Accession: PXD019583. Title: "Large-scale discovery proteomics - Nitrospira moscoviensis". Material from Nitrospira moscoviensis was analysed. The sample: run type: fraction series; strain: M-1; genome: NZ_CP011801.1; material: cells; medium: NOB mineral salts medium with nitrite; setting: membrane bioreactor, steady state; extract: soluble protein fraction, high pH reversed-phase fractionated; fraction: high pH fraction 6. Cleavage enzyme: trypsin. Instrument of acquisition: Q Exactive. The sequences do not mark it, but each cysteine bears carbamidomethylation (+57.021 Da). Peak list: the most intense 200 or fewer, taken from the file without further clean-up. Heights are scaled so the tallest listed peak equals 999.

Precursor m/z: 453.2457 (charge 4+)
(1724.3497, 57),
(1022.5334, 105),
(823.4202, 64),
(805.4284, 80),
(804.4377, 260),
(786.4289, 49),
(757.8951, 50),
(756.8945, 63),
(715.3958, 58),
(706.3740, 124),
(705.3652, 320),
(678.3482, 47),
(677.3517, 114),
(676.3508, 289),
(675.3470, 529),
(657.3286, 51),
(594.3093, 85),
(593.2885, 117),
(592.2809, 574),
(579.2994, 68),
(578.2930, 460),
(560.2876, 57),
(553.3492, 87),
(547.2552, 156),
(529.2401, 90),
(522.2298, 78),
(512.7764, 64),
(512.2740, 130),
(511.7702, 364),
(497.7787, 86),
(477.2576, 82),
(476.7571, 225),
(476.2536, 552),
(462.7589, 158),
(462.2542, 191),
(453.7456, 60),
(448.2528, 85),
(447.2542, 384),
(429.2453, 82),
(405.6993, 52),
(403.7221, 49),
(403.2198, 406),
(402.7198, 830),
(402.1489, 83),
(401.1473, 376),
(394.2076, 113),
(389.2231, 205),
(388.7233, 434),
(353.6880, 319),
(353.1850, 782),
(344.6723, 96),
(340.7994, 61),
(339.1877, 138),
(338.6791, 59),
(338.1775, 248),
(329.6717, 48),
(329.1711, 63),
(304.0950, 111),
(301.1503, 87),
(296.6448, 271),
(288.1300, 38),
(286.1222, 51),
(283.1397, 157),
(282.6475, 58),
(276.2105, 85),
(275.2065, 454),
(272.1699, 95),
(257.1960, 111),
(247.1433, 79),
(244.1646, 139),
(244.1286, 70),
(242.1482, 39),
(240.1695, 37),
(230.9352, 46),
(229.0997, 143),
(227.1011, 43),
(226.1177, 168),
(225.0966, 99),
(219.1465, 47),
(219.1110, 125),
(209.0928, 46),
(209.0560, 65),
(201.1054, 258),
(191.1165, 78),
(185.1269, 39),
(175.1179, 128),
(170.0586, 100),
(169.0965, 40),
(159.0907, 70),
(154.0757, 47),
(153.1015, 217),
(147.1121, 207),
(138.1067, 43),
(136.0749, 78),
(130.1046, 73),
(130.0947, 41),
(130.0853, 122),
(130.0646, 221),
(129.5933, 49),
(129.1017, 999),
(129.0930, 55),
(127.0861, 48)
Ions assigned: 147.11 = y1 +K, 275.21 = y2 +K, 138.11 = y2^2+, 447.25 = y4 +GD, 578.29 = y5 +M, 675.35 = y6 +P, 338.18 = y6^2+, 592.28 = b6, 296.64 = b6^2+, 705.37 = b7 +L, 353.19 = b7^2+, 804.44 = b8 +V, 402.72 = b8^2+, 476.25 = b9^2+ +F, 1022.53 = b10 +A, 511.77 = b10^2+, 129.10 = y1-18, 130.09 = y1-17, 257.20 = y2-18, 429.25 = y4-18, 560.29 = y5-18, 329.17 = y6-18^2+, 169.10 = b2-17, 219.11 = b5-18^2+, 288.13 = b6-17^2+, 344.67 = b7-17^2+, 786.43 = b8-18, 394.21 = b8-17^2+, 823.42 = b16-18^2+, 185.13 = internal AL, 201.11 = internal PM-28, 219.15 = internal VF-28, 229.10 = internal PM, 244.13 = internal DK, 247.14 = internal VF, 286.12 = internal PMG, 301.15 = internal GDK, 304.10 = internal MGD, 401.15 = internal PMGD, 529.24 = internal PMGDK, 276.21 = y2 isotope, 329.67 = y6-18^2+ isotope, 338.68 = y6^2+ isotope, 353.69 = b7^2+ isotope, 402.15 = internal PMGD isotope, 403.22 = b8^2+ isotope, 403.72 = b8^2+ 2nd isotope, 476.76 = b9^2+ isotope, 477.26 = b9^2+ 2nd isotope, 512.27 = b10^2+ isotope, 512.78 = b10^2+ 2nd isotope, 579.30 = y5 isotope, 593.29 = b6 isotope, 676.35 = y6 isotope, 677.35 = y6 2nd isotope, 706.37 = b7 isotope
Likeliest peptide: KGPDGHLVFALPMGDKK, probability 98%
Chemical formula: C82H132N22O22S | Calculated mass: 1808.9607 Da | Explained intensity: 73% | Backbone bonds with an ion: 10 of 16 | Protein match: NmrA-like family domain-containing protein 1 (NMRAL, A0A0K2GHQ7) | Position in protein: 180-196 | Organism: Nitrospira moscoviensis